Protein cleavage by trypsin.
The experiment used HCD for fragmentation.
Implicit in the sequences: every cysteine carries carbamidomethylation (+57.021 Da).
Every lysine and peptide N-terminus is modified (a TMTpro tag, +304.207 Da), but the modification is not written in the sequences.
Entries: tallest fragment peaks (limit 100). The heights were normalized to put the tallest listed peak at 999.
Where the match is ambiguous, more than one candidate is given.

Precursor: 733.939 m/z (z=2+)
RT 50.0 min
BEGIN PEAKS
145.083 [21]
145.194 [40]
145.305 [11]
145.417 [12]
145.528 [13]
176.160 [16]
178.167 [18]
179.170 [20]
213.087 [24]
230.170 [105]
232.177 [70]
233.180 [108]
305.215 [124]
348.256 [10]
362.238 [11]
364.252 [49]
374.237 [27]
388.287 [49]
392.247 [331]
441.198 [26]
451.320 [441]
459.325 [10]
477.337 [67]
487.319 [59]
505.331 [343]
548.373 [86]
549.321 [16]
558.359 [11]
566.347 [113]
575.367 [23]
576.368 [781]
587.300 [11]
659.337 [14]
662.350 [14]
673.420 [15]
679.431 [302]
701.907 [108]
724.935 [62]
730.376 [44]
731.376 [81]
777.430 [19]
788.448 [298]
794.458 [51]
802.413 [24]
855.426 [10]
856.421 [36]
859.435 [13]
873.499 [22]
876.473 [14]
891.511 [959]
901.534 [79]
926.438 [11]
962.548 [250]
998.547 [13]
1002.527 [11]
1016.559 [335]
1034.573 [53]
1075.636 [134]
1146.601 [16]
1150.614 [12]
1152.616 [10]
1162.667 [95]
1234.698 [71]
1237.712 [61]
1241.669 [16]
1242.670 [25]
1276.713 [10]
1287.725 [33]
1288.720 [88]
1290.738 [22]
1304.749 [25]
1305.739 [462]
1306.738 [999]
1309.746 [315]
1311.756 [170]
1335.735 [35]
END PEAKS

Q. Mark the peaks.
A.
213.09 → PD internal
305.22 → cleaved tag
364.25 → a1
392.25 → b1
441.20 → PDLD internal
451.32 → y1
477.34 → a2
487.32 → b2-H2O
505.33 → b2
548.37 → a3
549.32 → y2-NH3
558.36 → b3-H2O
566.35 → y2
576.37 → b3
673.42 → b4
679.43 → y3
724.94 → precursor-H2O(2+)
777.43 → y4-NH3
788.45 → b5
794.46 → y4
873.50 → y5-H2O
891.51 → y5
901.53 → b6
962.55 → y6
998.55 → b7-H2O
1016.56 → b7
1075.64 → y7

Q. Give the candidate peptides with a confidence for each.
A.
#1 SLAPDLDK - 0.99

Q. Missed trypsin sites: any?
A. No, none.

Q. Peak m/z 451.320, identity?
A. It is y1 at m/z 451.320: the last residue (K), charge 1+.

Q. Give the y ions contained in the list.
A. y1, y2, y3, y4, y5, y6 and y7.

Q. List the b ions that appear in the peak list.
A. b1, b2, b3, b4, b5, b6 and b7.